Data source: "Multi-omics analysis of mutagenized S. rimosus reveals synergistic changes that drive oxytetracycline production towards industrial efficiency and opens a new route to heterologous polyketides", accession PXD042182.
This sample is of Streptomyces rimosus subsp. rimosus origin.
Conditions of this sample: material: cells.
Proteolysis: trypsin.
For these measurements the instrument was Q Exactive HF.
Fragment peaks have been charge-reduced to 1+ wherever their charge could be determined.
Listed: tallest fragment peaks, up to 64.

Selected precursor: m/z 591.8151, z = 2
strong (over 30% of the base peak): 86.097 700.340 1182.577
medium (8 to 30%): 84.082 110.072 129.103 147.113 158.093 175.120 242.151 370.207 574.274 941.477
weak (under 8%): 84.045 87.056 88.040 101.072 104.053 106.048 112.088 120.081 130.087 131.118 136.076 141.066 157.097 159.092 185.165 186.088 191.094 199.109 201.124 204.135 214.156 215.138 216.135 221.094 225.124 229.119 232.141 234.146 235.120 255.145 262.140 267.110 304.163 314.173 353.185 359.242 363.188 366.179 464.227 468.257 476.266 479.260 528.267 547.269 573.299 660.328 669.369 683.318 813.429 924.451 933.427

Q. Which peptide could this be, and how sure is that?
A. LQQLPNNAER
Probability correct: 99%

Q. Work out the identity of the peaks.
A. 84.05 (imm(E-H2O)); 86.10 (imm(L/I)); 87.06 (imm(N)); 101.07 (imm(Q)); 112.09 (imm(R-NH3)); 158.09 (y_1-NH3); 175.12 (y_1); 214.16 (a_2); 225.12 (b_2-NH3); 242.15 (b_2); 304.16 (y_2); 353.19 (b_3-NH3); 370.21 (b_3); 683.32 (y_6-NH3); 700.34 (y_6); 813.43 (y_7); 924.45 (y_8-NH3); 941.48 (y_8)

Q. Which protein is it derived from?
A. ATP-dependent RNA helicase HrpB (hrpB1, A0ABY3Z524), residues 1265 to 1274.

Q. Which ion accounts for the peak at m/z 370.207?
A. m/z 370.207 is assigned as b_3, that is, the first 3 residues (LQQ), charge 1+.

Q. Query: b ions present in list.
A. b2 and b3.

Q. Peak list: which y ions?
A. y1, y2, y6, y7 and y8.